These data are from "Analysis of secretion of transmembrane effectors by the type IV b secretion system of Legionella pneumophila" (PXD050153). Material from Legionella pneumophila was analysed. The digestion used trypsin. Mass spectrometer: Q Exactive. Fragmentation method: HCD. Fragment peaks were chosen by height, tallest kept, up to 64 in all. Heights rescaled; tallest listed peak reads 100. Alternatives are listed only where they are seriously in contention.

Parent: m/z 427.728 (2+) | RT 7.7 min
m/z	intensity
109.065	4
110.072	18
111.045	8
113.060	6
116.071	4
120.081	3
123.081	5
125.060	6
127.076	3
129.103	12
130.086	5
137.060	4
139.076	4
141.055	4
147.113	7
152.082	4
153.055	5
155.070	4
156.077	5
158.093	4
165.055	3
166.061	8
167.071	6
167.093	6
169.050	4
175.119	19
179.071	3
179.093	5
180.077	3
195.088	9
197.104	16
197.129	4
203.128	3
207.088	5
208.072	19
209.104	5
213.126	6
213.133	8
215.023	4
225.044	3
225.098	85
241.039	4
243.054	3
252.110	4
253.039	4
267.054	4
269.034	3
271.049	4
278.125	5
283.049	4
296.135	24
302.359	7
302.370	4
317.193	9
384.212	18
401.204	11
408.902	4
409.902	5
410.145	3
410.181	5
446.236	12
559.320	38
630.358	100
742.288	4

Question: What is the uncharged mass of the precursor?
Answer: It comes to 853.441 Da, via (m/z − 1.00728) × 2.

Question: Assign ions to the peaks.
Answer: 110.07: imm. H; 158.09: y1-NH3; 175.12: y1; 197.10: a2; 207.09: b2-H2O; 209.10: HA internal; 225.10: b2; 278.13: b3-H2O; 296.14: b3; 317.19: y3; 384.21: y7 2+; 446.24: y4; 559.32: y5; 630.36: y6

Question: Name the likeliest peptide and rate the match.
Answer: SHAIEAAR
Est. probability: 99%

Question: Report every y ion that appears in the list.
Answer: y1, y3, y4, y5, y6 and y7.

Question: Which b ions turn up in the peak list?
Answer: b2 and b3.

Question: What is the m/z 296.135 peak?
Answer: That peak, m/z 296.135, is b3: the first 3 residues (SHA), charge 1+.